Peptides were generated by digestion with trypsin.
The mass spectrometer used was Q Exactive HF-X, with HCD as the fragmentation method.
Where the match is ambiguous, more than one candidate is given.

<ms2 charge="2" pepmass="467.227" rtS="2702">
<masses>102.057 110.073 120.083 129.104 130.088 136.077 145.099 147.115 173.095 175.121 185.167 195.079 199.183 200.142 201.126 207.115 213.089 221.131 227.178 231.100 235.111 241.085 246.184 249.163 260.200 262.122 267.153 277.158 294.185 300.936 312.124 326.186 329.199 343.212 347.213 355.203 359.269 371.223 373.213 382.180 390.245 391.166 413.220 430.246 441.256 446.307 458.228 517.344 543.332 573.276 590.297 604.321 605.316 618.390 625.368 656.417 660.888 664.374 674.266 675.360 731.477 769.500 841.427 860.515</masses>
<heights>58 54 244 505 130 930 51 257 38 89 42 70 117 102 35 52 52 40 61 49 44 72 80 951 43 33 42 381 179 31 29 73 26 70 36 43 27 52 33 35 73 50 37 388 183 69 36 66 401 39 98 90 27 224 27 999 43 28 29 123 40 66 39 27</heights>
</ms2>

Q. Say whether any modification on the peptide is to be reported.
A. No, none to report.

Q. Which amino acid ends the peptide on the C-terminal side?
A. Lysine (K).

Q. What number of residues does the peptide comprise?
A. Number of residues: 7.

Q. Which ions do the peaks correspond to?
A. 147.12 y1; 294.19 y2; 441.26 y3; 604.32 y4; 675.36 y5; 129.10 y1-H2O; 130.09 y1-NH3; 277.16 y2-NH3; 241.09 b2-H2O; 312.12 b3-H2O; 102.06 a1; 231.10 a2; 382.18 AYF internal; 120.08 imm(F); 136.08 imm(Y)

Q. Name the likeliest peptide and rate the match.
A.
* EEAYFFK, probability 99%